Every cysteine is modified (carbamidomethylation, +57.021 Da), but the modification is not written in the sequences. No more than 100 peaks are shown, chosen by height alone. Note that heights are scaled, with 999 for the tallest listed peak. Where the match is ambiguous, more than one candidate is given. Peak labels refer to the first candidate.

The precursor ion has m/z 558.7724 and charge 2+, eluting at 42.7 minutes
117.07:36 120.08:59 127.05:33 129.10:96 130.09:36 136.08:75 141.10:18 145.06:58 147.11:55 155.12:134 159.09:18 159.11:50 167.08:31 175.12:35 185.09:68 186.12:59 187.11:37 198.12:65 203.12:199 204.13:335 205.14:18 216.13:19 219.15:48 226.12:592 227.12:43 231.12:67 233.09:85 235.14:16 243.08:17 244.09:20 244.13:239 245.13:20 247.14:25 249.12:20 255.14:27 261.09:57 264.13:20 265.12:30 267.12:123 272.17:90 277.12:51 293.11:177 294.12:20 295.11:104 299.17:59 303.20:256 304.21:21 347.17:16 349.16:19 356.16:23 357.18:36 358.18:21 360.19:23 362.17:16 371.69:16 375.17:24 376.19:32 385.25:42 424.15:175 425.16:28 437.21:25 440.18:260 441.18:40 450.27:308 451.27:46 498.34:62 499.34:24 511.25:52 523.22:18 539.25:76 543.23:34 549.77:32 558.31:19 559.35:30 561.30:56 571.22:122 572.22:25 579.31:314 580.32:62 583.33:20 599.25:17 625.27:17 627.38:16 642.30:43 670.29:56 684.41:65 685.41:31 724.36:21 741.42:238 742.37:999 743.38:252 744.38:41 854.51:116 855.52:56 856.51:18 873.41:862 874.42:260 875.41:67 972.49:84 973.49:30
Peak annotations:
a2: 117.07
imm. F: 120.08
b2-H2O: 127.05
y1-H2O: 129.10
y1-NH3: 130.09
imm. Y: 136.08
b2: 145.06
y1: 147.11
y2-H2O: 186.12
y2-NH3: 187.11
internal-VM-CO: 203.12
y2: 204.13
y2 13C: 205.14
a3: 216.13
internal-FV-CO: 219.15
b3-H2O: 226.12
b3-H2O 13C: 227.12
internal-VM: 231.12
b3: 244.13
b3 13C: 245.13
internal-FV: 247.14
internal-EF-CO: 249.12
internal-YE-CO: 265.12
internal-MY-CO: 267.12
internal-EF: 277.12
internal-YE: 293.11
internal-YE 13C: 294.12
internal-MY: 295.11
y3: 303.20
y3 13C: 304.21
a4: 347.17
internal-EFV-H2O: 358.18
y6++: 371.69
b4: 375.17
internal-EFV: 376.19
internal-MYE: 424.15
internal-MYE 13C: 425.16
y7++: 437.21
internal-YEF: 440.18
internal-YEF 13C: 441.18
y4: 450.27
y4 13C: 451.27
internal-VMYE: 523.22
internal-YEFV: 539.25
p-H2O++: 549.77
y5-H2O: 561.30
internal-MYEF: 571.22
internal-MYEF 13C: 572.22
y5: 579.31
y5 13C: 580.32
y6-H2O: 724.36
y6: 742.37
y6 13C: 743.38
y6 13C2: 744.38
y7: 873.41
y7 13C: 874.42
y7 13C2: 875.41
y8: 972.49
y8 13C: 973.49
Peptide candidates:
#1 GSVMYEFVGK - 99%
Modifications: none
Monoisotopic mass: 1115.5321 Da
Backbone bonds with an ion: 8 of 9
Protein match: Chromaffin granule amine transporter (SLC18A1, P54219)
Residues: 247-256
Measured neutral mass: 1115.530 Da
Order not fixed by the main ion series: G1-S2

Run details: The sample material stems from Homo sapiens. MS/MS fragmentation: HCD.